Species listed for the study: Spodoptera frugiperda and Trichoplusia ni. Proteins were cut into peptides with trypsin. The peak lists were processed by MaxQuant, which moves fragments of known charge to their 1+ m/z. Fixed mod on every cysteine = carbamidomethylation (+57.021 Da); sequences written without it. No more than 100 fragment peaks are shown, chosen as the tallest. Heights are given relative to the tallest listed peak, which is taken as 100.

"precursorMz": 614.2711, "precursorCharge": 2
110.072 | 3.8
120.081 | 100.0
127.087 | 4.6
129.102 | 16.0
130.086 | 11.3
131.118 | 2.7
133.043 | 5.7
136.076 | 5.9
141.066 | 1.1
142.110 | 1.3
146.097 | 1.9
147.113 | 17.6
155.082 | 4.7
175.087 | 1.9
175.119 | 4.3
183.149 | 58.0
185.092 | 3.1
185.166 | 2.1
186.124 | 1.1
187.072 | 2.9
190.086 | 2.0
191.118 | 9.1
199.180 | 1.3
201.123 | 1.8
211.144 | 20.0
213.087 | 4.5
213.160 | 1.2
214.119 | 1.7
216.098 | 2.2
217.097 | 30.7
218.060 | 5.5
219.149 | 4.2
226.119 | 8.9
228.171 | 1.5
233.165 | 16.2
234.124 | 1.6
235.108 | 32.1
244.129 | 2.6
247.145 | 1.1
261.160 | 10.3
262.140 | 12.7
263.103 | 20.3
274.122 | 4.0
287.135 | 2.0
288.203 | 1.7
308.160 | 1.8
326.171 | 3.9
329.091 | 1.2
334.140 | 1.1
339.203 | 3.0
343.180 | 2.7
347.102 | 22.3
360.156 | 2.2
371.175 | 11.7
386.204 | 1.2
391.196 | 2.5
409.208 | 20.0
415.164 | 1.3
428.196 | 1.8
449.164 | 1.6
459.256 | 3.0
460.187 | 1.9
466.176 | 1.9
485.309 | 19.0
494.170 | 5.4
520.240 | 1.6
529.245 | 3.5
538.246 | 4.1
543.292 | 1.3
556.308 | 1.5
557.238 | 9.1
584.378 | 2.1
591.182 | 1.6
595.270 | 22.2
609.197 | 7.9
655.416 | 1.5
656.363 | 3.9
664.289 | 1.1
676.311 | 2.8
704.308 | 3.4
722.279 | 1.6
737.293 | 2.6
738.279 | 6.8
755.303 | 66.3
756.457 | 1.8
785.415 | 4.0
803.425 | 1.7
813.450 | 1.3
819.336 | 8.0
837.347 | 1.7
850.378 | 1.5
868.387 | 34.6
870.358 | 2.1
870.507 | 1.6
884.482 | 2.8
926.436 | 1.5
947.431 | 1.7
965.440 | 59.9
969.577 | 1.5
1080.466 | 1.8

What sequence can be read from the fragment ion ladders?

Precursor record: m/z 614.2711 | charge 2+ | neutral mass 1226.528 Da.

y series, C-terminal end first, starting from the mass of water plus a proton (19.018):
y1 147.113: +128.095 = K
y2 262.140: +115.027 = D
y3 409.208: +147.068 = F
y4 538.246: +129.038 = E
y5 595.270: +57.024 = G
y6 755.303: +160.033 = C(+57.02)
y7 868.387: +113.084 = L/I
y8 965.440: +97.053 = P
y9 1080.466: +115.026 = D
Remainder from the last y ion to MH+: 147.07 = F

With a proton (1.007) as the starting point, the b ladder from the N-terminus reads:
b2 263.103: +262.096 = perhaps D + F, or M + M (order unknown)
b3 360.156: +97.053 = P
b 819.336: +459.180 = a gap, left open
The gap from the last b ion to the whole peptide (MH+, less water) is 390.19, which corresponds to a gap, left open

Calculated mass 1226.528 Da; matched peptide FDPLCGEFDK. The mass differences alone cannot distinguish L from I.

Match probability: 0.99
Interpreted peaks: imm. F at 120.081 | y1-H2O at 129.102 | y1-NH3 at 130.086 | imm. C(cam) at 133.043 | y1 at 147.113 | int(PL-CO) at 183.149 | int(DP-CO) at 185.092 | int(GE) at 187.072 | int(PL) at 211.144 | int(DP) at 213.087 | int(CG) at 218.060 | a2 at 235.108 | y2-H2O at 244.129 | y2 at 262.140 | b2 at 263.103 | int(LC) at 274.122 | int(DPL) at 326.171 | int(CGE-H2O) at 329.091 | int(GEF) at 334.140 | int(CGE) at 347.102 | b3 at 360.156 | int(PLC) at 371.175 | y3-H2O at 391.196 | y3 at 409.208 | int(PLCG) at 428.196 | int(GEFD) at 449.164 | int(LCGE) at 460.187 | int(CGEF) at 494.170 | y4-H2O at 520.240 | y4 at 538.246 | int(PLCGE) at 557.238 | y5 at 595.270 | int(PLCGEF) at 704.308 | y6-H2O at 737.293 | y6-NH3 at 738.279 | y6 at 755.303 | b7 at 819.336 | y7-H2O at 850.378 | y7 at 868.387 | y8-H2O at 947.431 | y8 at 965.440 | y9 at 1080.466